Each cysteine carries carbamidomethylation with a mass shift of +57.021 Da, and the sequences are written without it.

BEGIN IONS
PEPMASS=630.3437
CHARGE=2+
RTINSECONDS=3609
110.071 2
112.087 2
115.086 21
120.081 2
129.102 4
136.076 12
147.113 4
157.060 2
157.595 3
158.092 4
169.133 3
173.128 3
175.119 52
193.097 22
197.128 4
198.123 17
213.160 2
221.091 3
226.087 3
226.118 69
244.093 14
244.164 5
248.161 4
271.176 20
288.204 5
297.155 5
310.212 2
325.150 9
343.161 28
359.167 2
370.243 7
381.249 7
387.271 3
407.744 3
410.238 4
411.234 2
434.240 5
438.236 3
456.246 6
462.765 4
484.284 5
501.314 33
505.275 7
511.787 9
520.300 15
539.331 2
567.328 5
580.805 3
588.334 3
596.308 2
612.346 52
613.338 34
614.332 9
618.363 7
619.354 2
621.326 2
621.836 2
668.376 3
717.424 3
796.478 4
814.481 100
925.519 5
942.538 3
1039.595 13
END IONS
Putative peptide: GYPQPVIAWTK
Conf.: secure
Other candidates: nothing close
Modified residues: none; Theoretical neutral mass: 1258.6710 Da; Mass error: +1.5 ppm; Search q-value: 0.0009; Protein match: Peroxidasin (Pxdn, A0A0G2JWB6); Precursor neutral mass: 1258.673 Da; Order not fixed by the main ion series: G1-Y2
Assignments:
y1-18: 129.102
Y immonium: 136.076
y1: 147.113
a2: 193.097
b2: 221.091
y2: 248.161
PVI internal: 310.212
PVIA internal: 381.249
y7(2+): 407.744
y3: 434.240
y8-18(2+): 462.765
y4: 505.275
y9-17(2+): 511.787
y9(2+): 520.300
PVIAW internal: 567.328
y5: 618.363
PVIAWT internal: 668.376
y6: 717.424
y7-18: 796.478
y7: 814.481
y8-17: 925.519
y8: 942.538
y9: 1039.595

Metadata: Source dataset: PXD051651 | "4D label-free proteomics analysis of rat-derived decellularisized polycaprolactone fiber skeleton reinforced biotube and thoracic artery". The material is from Rattus norvegicus. Peptides were produced with trypsin as the protease. Fragmentation was carried out by HCD, with Orbitrap Fusion as the instrument.